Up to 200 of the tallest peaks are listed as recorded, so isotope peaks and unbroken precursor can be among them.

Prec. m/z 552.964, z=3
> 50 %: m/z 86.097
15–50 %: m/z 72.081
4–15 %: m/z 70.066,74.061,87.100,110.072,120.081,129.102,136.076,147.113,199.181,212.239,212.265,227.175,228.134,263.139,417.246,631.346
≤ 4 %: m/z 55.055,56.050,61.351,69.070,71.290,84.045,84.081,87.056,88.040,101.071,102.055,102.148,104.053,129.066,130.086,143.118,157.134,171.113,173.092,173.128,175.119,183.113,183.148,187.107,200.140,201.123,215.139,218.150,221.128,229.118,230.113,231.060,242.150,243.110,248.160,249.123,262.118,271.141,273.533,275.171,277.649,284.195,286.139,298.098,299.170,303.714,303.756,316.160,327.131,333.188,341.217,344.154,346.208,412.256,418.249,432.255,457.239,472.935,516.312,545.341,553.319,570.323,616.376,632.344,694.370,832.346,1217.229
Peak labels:
147.113 y1+
74.061 y1++
218.150 y2+
275.171 y3+
346.208 y4+
417.246 y5+
516.312 y6+
631.346 y7+
227.175 b2+
570.323 b5+
129.102 y1-H2O+
130.086 y1-NH3+
200.140 y2-H2O+
201.123 y2-NH3+
199.181 a2+
129.066 int AG
143.118 int VA-CO
171.113 int VA
215.139 int IT
228.134 int NI
229.118 int ID
230.113 int TQ
231.060 int DD
242.150 int VAA
243.110 int QN
271.141 int AAGA
286.139 int DVA
299.170 int VAAG
344.154 int TQN
457.239 int ITQN
72.081 Imm-V
84.045 Imm-Q-NH3
84.081 Imm-K-NH3
86.097 Imm-L/I
87.056 Imm-N
88.040 Imm-D
101.071 Imm-Q
87.100 Imm-L/I isotope
418.249 y5+ isotope
632.344 y7+ isotope
Putative IDs:
- IITQNIDDLDVAAGAK [confident]
Mods: none
Chemical formula: C71H121N19O26
Monoisotopic mass: 1655.8730 Da
Matched intensity: 67%
Cleavages seen: 9 of 15
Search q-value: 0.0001
Protein: protein acetyllysine N-acetyltransferase (ndpA, A0A3F3H1C7)
Protein's organism: Fructobacillus tropaeoli
Observed mass: 1655.870 Da
Residues the ladder does not order: T3-N5, I6-L9

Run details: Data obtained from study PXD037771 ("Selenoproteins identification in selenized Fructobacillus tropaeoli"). The sample was prepared from Fructobacillus tropaeoli. Experimental condition: strain: CRL 2034; material: cell-free extract; medium: MRSf; time: 24 h growth; extract: size-exclusion chromatography selenium peak fraction, trypsin digest. The protein sample was treated with trypsin for digestion. The mass spectrometer used was Q Exactive HF, with HCD as the fragmentation method.